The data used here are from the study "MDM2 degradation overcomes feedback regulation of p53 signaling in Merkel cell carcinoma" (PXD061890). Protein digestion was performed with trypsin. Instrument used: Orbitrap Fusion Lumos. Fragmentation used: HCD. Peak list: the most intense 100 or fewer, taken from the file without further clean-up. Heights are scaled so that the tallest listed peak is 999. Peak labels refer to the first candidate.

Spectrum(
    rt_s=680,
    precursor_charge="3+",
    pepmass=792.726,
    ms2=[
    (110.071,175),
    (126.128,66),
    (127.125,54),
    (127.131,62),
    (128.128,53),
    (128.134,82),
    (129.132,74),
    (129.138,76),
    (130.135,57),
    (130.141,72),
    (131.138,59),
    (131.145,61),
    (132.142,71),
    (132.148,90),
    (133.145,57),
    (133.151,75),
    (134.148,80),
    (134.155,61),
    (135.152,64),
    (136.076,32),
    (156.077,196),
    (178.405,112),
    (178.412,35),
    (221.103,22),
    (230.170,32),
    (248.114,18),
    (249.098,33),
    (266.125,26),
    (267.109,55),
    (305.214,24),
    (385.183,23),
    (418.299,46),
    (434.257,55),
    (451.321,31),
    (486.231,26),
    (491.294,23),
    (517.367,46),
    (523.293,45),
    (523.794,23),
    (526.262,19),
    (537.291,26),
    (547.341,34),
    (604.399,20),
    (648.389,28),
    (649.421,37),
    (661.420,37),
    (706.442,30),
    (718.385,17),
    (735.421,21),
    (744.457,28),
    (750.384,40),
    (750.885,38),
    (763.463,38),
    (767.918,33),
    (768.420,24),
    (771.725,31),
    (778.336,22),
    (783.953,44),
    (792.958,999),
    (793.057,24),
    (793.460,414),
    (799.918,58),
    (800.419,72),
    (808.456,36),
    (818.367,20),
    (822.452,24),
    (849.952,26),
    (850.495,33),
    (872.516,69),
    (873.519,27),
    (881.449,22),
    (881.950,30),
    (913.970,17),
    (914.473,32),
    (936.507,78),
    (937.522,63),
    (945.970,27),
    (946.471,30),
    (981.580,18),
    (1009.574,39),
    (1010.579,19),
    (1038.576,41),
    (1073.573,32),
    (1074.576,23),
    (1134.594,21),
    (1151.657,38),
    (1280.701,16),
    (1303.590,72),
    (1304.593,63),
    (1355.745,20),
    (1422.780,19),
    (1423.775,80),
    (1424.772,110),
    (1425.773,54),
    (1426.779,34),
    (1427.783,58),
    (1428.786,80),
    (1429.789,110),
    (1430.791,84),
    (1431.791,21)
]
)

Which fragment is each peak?
y1 156.08, y3 385.18, y4 486.23, y6 778.34, y13 1303.59, b1 418.30, b2 517.37, b3 604.40, b4 661.42, b5 808.46, b6 936.51, b7 1073.57, b7 2+ 537.29, b13 2+ 750.38, b14 2+ 799.92, b15 2+ 881.45, b16 2+ 945.97, y2-H2O 266.13, y2-NH3 267.11, b5-CH4SO 744.46, b6-CH4SO 872.52, b7-CH4SO 1009.57, imm. H 110.07, imm. Y 136.08, intact tag 305.21, reporter ion 126.13, reporter ion 127.13, reporter ion 127.13, reporter ion 128.13, reporter ion 128.13, reporter ion 129.13, reporter ion 129.14, reporter ion 130.14, reporter ion 130.14, reporter ion 131.14, reporter ion 131.15, reporter ion 132.14, reporter ion 132.15, reporter ion 133.15, reporter ion 133.15, reporter ion 134.15, reporter ion 134.16, reporter ion 135.15, b13 2+ isotope 750.89, b14 2+ isotope 800.42, b6-CH4SO isotope 873.52, b15 2+ isotope 881.95, b16 2+ isotope 946.47, b7-CH4SO isotope 1010.58, b7 isotope 1074.58, y13 isotope 1304.59

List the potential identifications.
  (tmtpro)-LVSGM(ox)QHPGSAGGVYETTQH (confidence 0.99)

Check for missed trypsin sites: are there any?
Missed sites: 0.

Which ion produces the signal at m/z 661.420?
mz=661.420; ion=b4; description=the first 4 residues (LVSG), charge 1+

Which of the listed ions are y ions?
y1, y3, y4, y6 and y13.

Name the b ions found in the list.
b1, b2, b3, b4, b5, b6, b7, b13, b14, b15 and b16.